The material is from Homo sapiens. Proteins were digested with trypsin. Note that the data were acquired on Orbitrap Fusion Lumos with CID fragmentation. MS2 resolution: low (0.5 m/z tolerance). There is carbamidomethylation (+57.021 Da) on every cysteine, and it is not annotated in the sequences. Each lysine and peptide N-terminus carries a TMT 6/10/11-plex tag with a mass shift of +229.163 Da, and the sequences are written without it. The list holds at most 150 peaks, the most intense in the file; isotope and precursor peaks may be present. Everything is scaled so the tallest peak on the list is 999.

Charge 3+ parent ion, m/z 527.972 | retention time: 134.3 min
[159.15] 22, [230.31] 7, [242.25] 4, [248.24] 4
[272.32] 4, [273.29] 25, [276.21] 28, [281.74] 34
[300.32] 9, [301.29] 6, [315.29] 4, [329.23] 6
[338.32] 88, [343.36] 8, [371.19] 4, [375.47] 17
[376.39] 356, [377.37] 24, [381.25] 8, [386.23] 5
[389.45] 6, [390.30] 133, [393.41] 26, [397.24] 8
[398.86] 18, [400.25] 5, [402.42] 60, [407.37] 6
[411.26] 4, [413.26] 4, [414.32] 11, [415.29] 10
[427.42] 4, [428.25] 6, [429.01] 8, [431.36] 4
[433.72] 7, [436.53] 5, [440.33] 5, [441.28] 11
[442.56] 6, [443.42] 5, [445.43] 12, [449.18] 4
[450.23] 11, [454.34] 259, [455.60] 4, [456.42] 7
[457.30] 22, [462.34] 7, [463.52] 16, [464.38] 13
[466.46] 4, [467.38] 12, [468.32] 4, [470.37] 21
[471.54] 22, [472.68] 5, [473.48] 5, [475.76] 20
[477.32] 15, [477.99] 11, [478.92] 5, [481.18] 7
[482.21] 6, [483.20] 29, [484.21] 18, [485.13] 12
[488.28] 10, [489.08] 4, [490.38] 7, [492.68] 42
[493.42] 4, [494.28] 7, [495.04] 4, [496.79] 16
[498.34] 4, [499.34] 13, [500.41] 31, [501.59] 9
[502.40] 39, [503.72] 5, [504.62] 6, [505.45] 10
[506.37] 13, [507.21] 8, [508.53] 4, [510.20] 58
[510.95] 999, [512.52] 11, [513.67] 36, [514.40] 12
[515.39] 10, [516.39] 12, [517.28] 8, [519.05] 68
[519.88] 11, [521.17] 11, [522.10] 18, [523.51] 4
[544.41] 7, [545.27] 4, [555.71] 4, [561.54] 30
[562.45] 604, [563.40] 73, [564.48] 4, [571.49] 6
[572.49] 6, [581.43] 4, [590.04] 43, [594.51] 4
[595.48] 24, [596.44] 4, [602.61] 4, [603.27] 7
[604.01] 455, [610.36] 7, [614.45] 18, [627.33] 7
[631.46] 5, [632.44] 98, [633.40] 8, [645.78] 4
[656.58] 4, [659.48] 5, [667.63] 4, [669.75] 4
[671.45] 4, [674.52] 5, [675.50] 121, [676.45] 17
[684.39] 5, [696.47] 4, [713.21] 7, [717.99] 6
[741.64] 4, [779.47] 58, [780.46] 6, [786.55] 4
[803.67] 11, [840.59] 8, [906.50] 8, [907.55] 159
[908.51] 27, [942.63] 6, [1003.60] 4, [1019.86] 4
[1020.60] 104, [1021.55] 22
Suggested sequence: SDSLFQLWK
How sure: 99%
Modified residues: only the fixed ones | Molecular formula: C69[13C]8H118N14[15N]2O19 | Theoretical neutral mass: 1580.8968 Da | Explained intensity: 73% | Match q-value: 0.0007 | Source protein: Pleckstrin homology-like domain family A member 2 (PHLDA2, Q53GA4) | Location: 17-25 | Precursor neutral mass: 1580.894 Da | Residues whose order the peaks leave open: S1-L4
Assignments: 376.39 y1, 562.45 y2, 281.74 y2++, 675.50 y3, 338.32 y3++, 402.42 y4++, 632.44 b4, 779.47 b5, 390.30 b5++, 907.55 b6, 454.34 b6++, 1020.60 b7, 510.95 b7++, 604.01 b8++, 159.15 Imm-W, 377.37 y1 M+1, 563.40 y2 M+1, 633.40 b4 M+1, 676.45 y3 M+1, 780.46 b5 M+1, 908.51 b6 M+1, 1021.55 b7 M+1